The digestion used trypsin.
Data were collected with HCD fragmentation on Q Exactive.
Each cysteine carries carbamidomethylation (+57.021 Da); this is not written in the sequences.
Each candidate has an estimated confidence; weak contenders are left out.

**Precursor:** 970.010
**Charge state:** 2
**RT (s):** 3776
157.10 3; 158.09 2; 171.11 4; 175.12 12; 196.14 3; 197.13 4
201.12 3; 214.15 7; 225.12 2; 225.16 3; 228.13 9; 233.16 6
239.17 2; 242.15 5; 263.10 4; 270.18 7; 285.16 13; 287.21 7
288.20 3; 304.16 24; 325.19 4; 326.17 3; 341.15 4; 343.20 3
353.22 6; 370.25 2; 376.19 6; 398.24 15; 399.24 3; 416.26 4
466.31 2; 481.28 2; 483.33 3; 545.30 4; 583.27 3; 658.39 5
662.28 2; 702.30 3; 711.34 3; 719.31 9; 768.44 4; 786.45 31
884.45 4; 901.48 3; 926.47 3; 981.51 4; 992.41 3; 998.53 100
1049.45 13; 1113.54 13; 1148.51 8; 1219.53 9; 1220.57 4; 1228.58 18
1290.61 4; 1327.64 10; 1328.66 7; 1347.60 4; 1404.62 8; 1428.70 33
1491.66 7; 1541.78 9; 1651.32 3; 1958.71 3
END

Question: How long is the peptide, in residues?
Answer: Residues: 17.

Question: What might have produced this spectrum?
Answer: LGVQITVDDPDQLEQIR
Certainty: near certain, 99%

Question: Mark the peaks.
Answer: internal-GV (157.10), y1-NH3 (158.09), b2 (171.11), y1 (175.12), internal-TV (201.12), internal-QI-CO (214.15), internal-VQ (228.13), internal-QI (242.15), b3 (270.18), internal-GVQ (285.16), y2 (288.20), internal-QIT-H2O (325.19), internal-PDQ (341.15), internal-QIT (343.20), a4 (370.25), b4 (398.24), y3-NH3 (399.24), y3 (416.26), y4 (545.30), internal-PDQLE (583.27), y5 (658.39), y6-H2O (768.44), y6 (786.45), y7-NH3 (884.45), y7 (901.48), y8 (998.53), y9 (1113.54), y10 (1228.58), y12 (1428.70), y13 (1541.78)
Apparently also in the isolation window: LFDASGGAAVGCIGWGDER, charge 2, m/z 969.44; its peaks: y2 (304.16), b3 (376.19), y6 (719.31), y9 (1049.45), y10 (1148.51), y14 (1404.62), y15 (1491.66)